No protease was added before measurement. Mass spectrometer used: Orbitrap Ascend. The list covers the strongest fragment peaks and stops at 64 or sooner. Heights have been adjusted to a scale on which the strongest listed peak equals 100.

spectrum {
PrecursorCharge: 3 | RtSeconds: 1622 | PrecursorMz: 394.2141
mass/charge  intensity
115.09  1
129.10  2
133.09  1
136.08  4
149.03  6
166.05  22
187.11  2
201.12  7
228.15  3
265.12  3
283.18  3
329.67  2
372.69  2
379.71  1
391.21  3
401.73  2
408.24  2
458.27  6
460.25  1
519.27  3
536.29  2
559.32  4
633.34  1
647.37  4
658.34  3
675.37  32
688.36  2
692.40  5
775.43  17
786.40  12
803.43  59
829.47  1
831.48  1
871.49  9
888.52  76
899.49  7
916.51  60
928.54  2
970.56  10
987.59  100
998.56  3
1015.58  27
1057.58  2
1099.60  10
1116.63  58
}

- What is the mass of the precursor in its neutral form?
  Neutral mass = 3 × (m/z − 1.00728) = 1179.620 Da.

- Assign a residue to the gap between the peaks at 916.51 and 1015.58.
  The observed gap, 99.07, agrees with the residue mass of valine (V), 99.07.

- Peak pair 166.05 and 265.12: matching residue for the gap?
  Observed 99.07, residue mass 99.07, matched to valine (V).

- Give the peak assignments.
  y1 166.05, y2 265.12, b2 228.15, b3 391.21, b4 519.27, b5 675.37, b6 803.43, b7 916.51, b8 1015.58, y2-CH4SO 201.12, b5-NH3 658.34, b5-NH3++ 329.67, b6-NH3 786.40, b7-NH3 899.49, b8-NH3 998.56, a5 647.37, a6 775.43, a7 888.52, a8 987.59, Imm-Y 136.08

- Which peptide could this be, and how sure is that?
  RAYQRQLVM(+15.99)
Est. probability: 99%